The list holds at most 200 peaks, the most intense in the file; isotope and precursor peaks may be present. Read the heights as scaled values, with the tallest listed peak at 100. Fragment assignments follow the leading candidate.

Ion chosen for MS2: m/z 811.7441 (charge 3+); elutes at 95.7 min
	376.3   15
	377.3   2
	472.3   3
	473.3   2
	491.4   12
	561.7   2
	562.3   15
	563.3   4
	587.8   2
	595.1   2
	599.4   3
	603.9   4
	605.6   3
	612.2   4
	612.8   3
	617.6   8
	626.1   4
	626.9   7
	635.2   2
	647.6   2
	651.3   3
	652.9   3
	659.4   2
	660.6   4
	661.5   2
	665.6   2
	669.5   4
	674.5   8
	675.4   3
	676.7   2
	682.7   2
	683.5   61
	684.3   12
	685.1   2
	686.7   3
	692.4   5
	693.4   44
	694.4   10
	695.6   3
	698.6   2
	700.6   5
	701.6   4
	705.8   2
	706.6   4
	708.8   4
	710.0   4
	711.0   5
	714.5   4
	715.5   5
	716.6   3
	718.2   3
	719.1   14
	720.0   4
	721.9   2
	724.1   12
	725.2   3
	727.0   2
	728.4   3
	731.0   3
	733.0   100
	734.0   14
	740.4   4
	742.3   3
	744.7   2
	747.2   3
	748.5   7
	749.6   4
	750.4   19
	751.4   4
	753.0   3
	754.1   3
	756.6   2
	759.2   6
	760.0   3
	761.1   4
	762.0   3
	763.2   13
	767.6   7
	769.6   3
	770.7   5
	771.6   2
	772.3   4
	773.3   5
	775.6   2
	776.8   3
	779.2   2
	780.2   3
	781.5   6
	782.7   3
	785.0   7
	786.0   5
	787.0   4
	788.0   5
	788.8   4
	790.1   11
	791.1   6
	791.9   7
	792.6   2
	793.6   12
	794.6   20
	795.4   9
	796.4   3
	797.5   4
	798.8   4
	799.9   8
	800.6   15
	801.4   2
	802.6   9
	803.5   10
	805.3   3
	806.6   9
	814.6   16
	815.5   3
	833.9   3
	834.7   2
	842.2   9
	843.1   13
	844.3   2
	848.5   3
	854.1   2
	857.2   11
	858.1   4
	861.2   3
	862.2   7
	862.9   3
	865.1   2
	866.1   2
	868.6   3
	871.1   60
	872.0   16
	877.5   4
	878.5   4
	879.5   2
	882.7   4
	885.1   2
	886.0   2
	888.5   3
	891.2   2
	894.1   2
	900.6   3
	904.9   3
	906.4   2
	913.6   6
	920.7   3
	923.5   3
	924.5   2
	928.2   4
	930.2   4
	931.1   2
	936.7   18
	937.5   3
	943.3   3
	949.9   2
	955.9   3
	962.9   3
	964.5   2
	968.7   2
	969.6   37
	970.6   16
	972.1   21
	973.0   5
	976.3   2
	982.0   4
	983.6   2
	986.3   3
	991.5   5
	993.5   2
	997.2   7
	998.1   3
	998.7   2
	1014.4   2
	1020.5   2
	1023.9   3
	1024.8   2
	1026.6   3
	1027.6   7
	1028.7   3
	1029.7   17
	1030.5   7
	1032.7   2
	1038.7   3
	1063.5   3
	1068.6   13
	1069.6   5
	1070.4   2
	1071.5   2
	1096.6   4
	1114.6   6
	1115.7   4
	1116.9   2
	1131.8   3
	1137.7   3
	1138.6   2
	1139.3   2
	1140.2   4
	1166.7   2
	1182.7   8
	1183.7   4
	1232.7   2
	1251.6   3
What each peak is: 376.3 y1+, 377.3 y1+ isotope, 491.4 y2+, 562.3 y3+, 563.3 y3+ isotope, 683.5 b9++, 693.4 y4+, 694.4 y4+ isotope, 724.1 b10-H2O++, 733.0 b10++, 750.4 b4+, 751.4 b4+ isotope, 806.6 y5+, 814.6 b11++, 871.1 b12++, 936.7 b13++, 969.6 y6+, 970.6 y6+ isotope, 972.1 b14++, 1027.6 b6+, 1028.7 b6+ isotope, 1029.7 b15++, 1068.6 y7+, 1069.6 y7+ isotope, 1114.6 b7+, 1115.7 b7+ isotope, 1251.6 b8+
ID: [+229.1629]-LEYN[+0.9840]YNSHNVYIMADK[+229.1629]
ID confidence: probable
Other possibilities: none
Mods: a TMT 6/10/11-plex tag on the N-terminus, deamidation on N4 and a TMT 6/10/11-plex tag on K16
Formula: C104[13C]8H167N23[15N]2O33S
Monoisotopic mass: 2432.2088 Da
Intensity explained: 42%
Backbone bonds with an ion: 11 of 15
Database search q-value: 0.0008
Source protein: Green fluorescent protein (GFP, P42212)
Order taken from the database: L1-N4, Y5-N6

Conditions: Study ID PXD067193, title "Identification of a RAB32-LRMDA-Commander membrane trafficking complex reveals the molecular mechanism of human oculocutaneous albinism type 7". Organism of origin: Homo sapiens. Conditions of this sample: material: GFP-trap pulldown from cultured cells; treatment: GFP-trap pull-down; method: TMT 10plex, high-pH fractionated, SPS-MS3, Proteome Discoverer result file. Protease used: trypsin. Fragmented by CID. Fragment m/z values are accurate only to about 0.5.